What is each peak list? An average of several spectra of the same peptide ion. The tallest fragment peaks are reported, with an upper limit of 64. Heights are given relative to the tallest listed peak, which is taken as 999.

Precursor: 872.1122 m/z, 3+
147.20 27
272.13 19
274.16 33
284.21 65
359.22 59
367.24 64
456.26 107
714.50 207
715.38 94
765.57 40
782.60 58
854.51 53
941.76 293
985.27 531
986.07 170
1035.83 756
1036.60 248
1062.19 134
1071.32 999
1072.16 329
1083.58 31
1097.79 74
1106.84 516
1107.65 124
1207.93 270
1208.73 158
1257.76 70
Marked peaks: y3 +PSR at 359.22; y6 +QLN at 714.50; y11 at 1257.76; y18^2+ at 941.76; y19^2+ +S at 985.27; y20^2+ +T at 1035.83; y21^2+ +A at 1071.32; y22^2+ +A at 1106.84; y24^2+ +TT at 1207.93; b8^2+ at 367.24; y14-18^2+ at 782.60; y21-18^2+ at 1062.19; y22-18^2+ at 1097.79; b3-18 at 284.21; a3 at 274.16; y4-17 or b5-18 at 456.26; y6 isotope at 715.38
Putative IDs:
1. SLTTAATSSAAAAPRPAYPDQLNPSR, probable
Theoretical neutral mass: 2613.3147 Da | Share of listed intensity explained: 78% | Cleavages seen: 9 of 25 | Residues the ladder does not order: S1-L2, S9-R15, P16-D20, Q21-N23, P24-R26

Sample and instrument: Sample species: Zea mays. The data were collected using HCD fragmentation. Fragments were measured at unit resolution, so match them within 0.5 m/z.